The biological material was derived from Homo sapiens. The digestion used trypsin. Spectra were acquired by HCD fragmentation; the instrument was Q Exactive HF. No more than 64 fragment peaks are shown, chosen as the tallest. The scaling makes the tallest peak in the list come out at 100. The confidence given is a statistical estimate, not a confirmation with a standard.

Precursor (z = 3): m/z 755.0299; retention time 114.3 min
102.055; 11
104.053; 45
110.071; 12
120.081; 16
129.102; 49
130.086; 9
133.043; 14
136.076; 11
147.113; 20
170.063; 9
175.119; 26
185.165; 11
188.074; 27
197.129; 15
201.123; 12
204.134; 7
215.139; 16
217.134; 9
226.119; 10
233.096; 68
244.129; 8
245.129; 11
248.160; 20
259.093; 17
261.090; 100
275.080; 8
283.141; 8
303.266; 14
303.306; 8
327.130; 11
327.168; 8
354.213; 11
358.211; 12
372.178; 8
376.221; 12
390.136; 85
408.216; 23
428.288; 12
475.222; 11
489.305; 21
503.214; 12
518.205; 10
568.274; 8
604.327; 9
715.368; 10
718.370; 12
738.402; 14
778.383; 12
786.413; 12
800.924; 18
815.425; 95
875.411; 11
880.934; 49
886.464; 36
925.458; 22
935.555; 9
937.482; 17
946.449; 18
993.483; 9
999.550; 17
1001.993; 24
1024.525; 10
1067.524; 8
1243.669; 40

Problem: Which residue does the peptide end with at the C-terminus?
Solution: Lysine, K.

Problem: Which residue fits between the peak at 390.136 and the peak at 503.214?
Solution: The spacing of 113.078 matches leucine or isoleucine (L/I), whose residue mass is 113.084.

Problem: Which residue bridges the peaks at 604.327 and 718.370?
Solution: Observed 114.043, residue mass 114.043, matched to asparagine (N).

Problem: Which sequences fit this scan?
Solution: MEEIC(+57.02)GGDKPFLAPNDLQTK
ID confidence: very high

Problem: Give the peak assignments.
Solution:
- 147.113: y1
- 248.160: y2
- 376.221: y3
- 489.305: y4
- 604.327: y5
- 718.370: y6
- 815.425: y7
- 408.216: y7++
- 886.464: y8
- 999.550: y9
- 1243.669: y11
- 800.924: y15++
- 880.934: y16++
- 937.482: y17++
- 1001.993: y18++
- 261.090: b2
- 390.136: b3
- 503.214: b4
- 129.102: y1-H2O
- 130.086: y1-NH3
- 358.211: y3-H2O
- 993.483: y18-NH3++
- 233.096: a2
- 475.222: a4
- 217.134: internal PF-CO
- 244.129: internal DK
- 245.129: internal PF
- 259.093: internal EE
- 275.080: internal C(+57.02)GG
- 283.141: internal APN
- 327.130: internal PND
- 372.178: internal EEI
- 568.274: internal PNDLQ
- 102.055: Imm-E
- 104.053: Imm-M
- 120.081: Imm-F
- 133.043: Imm-C(cam)

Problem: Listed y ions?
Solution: y1, y2, y3, y4, y5, y6, y7, y8, y9, y11, y15, y16, y17 and y18.

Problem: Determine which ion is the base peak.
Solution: The annotation at m/z 261.090 is b2, which stands for the first 2 residues (ME), charge 1+.

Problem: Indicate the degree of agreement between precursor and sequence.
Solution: From the calculated m/z, 755.0293, an error of +0.8 ppm follows.

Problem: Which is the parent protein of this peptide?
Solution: Atlastin-1 (ATL1, Q8WXF7), residues 371 to 390.